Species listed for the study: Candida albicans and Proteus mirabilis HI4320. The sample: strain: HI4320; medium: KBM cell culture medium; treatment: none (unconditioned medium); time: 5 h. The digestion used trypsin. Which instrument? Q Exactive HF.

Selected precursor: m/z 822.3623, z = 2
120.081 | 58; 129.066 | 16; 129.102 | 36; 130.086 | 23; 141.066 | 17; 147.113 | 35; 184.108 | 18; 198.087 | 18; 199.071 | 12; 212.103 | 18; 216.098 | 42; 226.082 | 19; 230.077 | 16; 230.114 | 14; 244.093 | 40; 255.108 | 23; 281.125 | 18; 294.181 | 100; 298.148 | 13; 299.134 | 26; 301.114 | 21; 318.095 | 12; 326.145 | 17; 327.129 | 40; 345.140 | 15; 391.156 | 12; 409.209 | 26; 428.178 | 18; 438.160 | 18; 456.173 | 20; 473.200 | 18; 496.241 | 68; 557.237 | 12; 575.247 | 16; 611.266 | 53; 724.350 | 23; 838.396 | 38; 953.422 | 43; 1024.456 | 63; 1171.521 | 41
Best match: AGTNEFADNLDSDFK, probability 0.99
PTMs: none
Chemical formula: C70H102N18O28
Calculated monoisotopic mass: 1642.7111 Da
Matched intensity: 82%
Backbone bonds with an ion: 12 of 14
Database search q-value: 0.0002
Order taken from the database: A1-G2, N4-E5
What each peak is:
120.081: F immonium
129.066: b_2
129.102: y_1-H2O
130.086: y_1-NH3
147.113: y_1
198.087: internal TN-H2O
212.103: b_3-H2O
216.098: internal TN
226.082: internal NE-H2O
230.077: internal DN
230.114: b_3
244.093: internal NE
294.181: y_2
301.114: internal ADN
318.095: internal DSD
326.145: b_4-H2O
327.129: b_4-NH3
345.140: internal TNE
409.209: y_3
456.173: b_5-NH3
473.200: b_5
496.241: y_4
611.266: y_5
724.350: y_6
838.396: y_7
953.422: y_8
1024.456: y_9
1171.521: y_10